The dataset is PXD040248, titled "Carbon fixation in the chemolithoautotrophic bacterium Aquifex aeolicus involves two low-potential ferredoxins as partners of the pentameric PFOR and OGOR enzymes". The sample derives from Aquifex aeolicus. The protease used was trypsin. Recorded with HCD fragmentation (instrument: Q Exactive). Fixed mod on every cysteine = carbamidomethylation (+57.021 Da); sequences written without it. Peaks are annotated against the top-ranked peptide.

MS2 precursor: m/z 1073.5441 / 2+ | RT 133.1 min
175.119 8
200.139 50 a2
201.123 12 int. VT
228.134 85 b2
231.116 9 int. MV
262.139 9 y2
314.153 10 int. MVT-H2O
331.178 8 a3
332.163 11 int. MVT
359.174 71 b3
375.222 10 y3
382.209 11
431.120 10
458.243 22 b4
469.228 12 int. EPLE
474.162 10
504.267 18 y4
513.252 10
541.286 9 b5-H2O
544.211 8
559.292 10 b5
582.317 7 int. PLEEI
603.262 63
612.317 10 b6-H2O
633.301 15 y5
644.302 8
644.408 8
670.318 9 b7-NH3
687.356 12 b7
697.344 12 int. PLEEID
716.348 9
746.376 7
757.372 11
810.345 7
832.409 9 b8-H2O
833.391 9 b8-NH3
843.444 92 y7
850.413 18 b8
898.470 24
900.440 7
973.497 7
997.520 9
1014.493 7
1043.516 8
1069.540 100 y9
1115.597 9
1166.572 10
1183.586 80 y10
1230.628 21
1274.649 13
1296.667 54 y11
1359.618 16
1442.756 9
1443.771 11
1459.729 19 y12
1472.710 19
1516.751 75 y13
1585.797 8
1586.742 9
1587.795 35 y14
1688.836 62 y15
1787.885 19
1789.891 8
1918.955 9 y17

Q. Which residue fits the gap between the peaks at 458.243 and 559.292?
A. It works out to 101.049, which fits threonine (T) (residue mass 101.048).

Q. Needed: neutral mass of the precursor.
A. (m/z − 1.00728) × 2 = 2145.074 Da.

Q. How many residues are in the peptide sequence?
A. Residue count: 19.

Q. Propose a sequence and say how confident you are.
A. NIMVTAGYINPEPLEEIDK
Probability: 99%

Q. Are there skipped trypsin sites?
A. There are none.

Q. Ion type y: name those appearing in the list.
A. y2, y3, y4, y5, y7, y9, y10, y11, y12, y13, y14, y15 and y17.